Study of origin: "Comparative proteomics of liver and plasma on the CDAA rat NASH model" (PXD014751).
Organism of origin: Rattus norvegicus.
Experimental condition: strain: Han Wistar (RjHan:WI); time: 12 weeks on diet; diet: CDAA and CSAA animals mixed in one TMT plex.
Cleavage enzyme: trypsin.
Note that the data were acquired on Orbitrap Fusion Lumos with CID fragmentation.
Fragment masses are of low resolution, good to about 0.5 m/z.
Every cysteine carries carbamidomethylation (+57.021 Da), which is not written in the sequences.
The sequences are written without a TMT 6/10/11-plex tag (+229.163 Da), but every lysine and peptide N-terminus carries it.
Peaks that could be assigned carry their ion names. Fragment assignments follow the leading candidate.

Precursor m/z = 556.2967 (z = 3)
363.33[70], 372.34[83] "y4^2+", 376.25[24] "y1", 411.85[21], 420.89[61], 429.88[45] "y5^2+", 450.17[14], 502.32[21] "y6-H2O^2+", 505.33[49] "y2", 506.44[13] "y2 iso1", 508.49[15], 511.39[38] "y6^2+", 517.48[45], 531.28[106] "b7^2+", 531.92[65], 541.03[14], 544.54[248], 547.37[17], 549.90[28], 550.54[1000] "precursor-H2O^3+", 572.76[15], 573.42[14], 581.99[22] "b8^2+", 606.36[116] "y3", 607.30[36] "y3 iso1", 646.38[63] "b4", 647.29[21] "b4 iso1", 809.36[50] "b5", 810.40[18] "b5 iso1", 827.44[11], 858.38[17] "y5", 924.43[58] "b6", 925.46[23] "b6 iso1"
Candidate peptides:
  GYPVYN(deam)HTEK	very strong, 99%
Mods: deamidation on N6
Error: -5.1 ppm
Intensity explained: 74%
Cleavages seen: 6 of 9
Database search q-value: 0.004
From protein: Glycine N-acyltransferase-like protein (Glyatl1, B1H250)
Measured neutral mass: 1665.868 Da